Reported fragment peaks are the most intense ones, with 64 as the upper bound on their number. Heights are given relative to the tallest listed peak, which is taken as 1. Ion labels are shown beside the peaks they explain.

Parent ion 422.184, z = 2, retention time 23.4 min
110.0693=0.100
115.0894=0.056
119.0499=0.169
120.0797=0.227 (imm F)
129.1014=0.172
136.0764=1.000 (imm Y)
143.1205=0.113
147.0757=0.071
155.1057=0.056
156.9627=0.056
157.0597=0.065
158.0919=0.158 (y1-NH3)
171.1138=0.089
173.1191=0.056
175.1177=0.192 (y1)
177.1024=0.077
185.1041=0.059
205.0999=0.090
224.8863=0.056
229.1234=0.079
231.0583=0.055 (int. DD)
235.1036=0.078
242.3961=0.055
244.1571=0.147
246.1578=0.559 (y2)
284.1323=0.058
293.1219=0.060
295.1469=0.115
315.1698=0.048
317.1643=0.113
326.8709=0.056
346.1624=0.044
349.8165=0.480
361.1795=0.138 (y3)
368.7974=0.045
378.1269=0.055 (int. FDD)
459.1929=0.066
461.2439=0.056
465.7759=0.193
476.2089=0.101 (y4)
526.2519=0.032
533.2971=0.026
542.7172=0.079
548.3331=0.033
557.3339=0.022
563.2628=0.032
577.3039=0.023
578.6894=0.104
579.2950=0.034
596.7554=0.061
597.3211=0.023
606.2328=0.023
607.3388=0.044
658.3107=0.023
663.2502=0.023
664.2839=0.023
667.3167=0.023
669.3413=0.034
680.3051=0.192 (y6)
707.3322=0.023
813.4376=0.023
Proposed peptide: YGFDDAR, probability 99%
Modified residues: none | Formula: C37H50N10O13 | Calculated mass: 842.3559 Da | Backbone bonds with an ion: 5 of 6 | Source protein: Chorismate synthase (aroC, Q9X5D0) | Order not fixed by the main ion series: G2-F3

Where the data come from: The sample was taken from Corynebacterium glutamicum ATCC 13032. The sample: strain: ATCC 13032; genotype: wild type; material: cells; medium: glucose minimal medium; time: late exponential phase; treatment: regular iron; dose: 36 µM iron. Digest: trypsin. Mass spectrometer used: TripleTOF 6600.